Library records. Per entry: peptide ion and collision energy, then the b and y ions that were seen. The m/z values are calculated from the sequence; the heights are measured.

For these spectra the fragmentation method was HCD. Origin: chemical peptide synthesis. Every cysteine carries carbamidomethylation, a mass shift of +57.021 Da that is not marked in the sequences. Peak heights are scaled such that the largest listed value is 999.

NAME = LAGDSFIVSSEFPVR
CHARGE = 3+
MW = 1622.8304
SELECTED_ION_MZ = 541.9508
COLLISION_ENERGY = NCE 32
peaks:
(175.1190; 300) y1
(185.1284; 999) b2
(242.1499; 58) b3
(259.6579; 11) y4 2+
(274.1874; 24) y2
(357.1768; 162) b4
(371.2401; 225) y3
(444.2089; 51) b5
(518.3085; 280) y4
(591.2773; 286) b6
(704.3614; 110) b7
(734.3832; 89) y6
(821.4152; 574) y7
(920.4836; 416) y8
(1033.5676; 105) y9
(1180.6361; 12) y10

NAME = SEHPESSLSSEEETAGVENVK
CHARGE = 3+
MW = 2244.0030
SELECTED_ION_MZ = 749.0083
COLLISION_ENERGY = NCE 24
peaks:
(147.1128; 171) y1
(217.0819; 92) b2
(354.1408; 56) b3
(360.2242; 84) y3
(477.7118; 58) b9 2+
(489.2667; 229) y4
(585.7491; 49) b11 2+
(588.3351; 97) y5
(645.3566; 999) y6
(650.2704; 130) b12 2+
(714.7917; 92) b13 2+
(716.3937; 421) y7
(765.3156; 94) b14 2+
(800.8341; 49) b15 2+
(817.4414; 367) y8
(829.3448; 90) b16 2+
(867.3843; 104) b8
(946.4840; 236) y9
(954.4163; 150) b9
(1041.4484; 77) b10
(1075.5266; 83) y10
(1170.4910; 146) b11
(1299.5336; 88) b12
(1428.5762; 68) b13

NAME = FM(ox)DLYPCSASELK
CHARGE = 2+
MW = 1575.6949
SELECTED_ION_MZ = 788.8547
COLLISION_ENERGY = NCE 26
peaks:
(147.1128; 9) y1
(260.1969; 13) y2
(295.1111; 122) b2
(410.1380; 246) b3
(446.2157; 8) y8 2+
(476.2715; 26) y4
(523.2221; 194) b4
(547.3086; 12) y5
(634.3406; 29) y6
(686.2854; 118) b5
(794.3713; 25) y7
(891.4241; 999) y8
(1054.4874; 324) y9
(1167.5714; 57) y10
(1282.5984; 218) y11

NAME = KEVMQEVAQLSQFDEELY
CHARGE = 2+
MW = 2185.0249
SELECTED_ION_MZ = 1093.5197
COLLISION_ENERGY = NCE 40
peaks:
(182.0812; 979) y1
(258.1448; 260) b2
(295.1652; 485) y2
(357.2133; 510) b3
(616.3123; 348) b5
(745.3549; 770) b6
(844.4233; 999) b7
(915.4604; 738) b8
(1043.5190; 830) b9
(1156.6030; 361) b10